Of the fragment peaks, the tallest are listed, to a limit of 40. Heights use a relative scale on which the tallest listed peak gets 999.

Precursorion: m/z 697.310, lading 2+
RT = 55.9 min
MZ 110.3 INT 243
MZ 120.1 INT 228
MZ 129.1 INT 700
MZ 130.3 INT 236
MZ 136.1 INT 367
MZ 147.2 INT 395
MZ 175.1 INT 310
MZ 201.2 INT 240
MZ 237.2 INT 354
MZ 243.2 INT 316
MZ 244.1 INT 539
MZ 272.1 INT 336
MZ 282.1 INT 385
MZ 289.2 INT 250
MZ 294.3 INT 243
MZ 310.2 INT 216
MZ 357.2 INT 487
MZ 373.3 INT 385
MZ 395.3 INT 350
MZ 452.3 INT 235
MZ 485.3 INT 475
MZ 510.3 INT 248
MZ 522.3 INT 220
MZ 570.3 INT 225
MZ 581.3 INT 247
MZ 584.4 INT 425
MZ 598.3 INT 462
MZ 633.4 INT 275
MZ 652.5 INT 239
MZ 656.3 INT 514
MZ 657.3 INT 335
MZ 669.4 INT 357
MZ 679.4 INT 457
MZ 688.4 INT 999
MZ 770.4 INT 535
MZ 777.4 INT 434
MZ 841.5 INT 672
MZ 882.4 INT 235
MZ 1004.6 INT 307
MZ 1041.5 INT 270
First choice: QC[Carbamidomethyl]TYALM[Oxidation]DTFK 0.99
Modifications: carbamidomethylation on C2 and oxidation on M7; Molecular formula: C60H92N14O20S2; Theoretical neutral mass: 1392.6054 Da; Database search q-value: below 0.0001; Source protein: Putative DNA-directed RNA polymerase beta' subunit (SPN3US_0035, G5DEC8); Location: 591-601; Protein's organism: Salmonella phage; Measured neutral mass: 1392.605 Da
Peaks accounted for: 120.1 = imm F, 129.1 = y1-H2O, 136.1 = imm Y, 147.2 = y1, 272.1 = b2-NH3, 289.2 = b2, 294.3 = y2, 395.3 = y3, 510.3 = y4, 633.4 = y10++, 657.3 = y5, 688.4 = p-H2O++, 770.4 = y6, 841.5 = y7, 1004.6 = y8

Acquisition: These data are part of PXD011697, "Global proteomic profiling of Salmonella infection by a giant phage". The sample material stems from Salmonella phage SPN3US. Sample conditions: material: cells; medium: M9CA medium with glucose. Proteolysis: trypsin. Recorded on Orbitrap Fusion Lumos. Low-resolution MS/MS; allow 0.5 m/z on fragment masses.